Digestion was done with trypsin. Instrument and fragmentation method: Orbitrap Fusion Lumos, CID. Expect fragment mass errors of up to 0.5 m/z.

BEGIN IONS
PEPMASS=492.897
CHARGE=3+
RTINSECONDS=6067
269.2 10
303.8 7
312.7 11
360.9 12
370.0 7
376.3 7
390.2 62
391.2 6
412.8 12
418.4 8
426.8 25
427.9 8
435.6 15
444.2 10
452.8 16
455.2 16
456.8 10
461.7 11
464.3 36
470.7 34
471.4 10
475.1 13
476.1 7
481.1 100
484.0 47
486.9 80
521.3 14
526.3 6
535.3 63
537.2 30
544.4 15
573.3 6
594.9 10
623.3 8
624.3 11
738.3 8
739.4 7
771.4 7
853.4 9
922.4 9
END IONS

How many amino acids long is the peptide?
A total of 10 residues.

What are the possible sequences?
* (tmt)-EYTDDSFTNR | 0.99

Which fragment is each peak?
269.2 -> y4++ | 303.8 -> y5-H2O++ | 312.7 -> y5++ | 390.2 -> y3+ | 391.2 -> y3+ isotope | 418.4 -> b5-H2O++ | 461.7 -> b6-H2O++ | 470.7 -> b6++ | 486.9 -> prec-H2O+++ | 535.3 -> b7-H2O++ | 537.2 -> y4+ | 544.4 -> b7++ | 594.9 -> b8++ | 623.3 -> b3+ | 624.3 -> y5+ | 738.3 -> b4+ | 853.4 -> b5+ | 922.4 -> b6-H2O+

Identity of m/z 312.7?
The peak at m/z 312.7 comes from y5++, that is, the last 5 residues (SFTNR), charge 2+.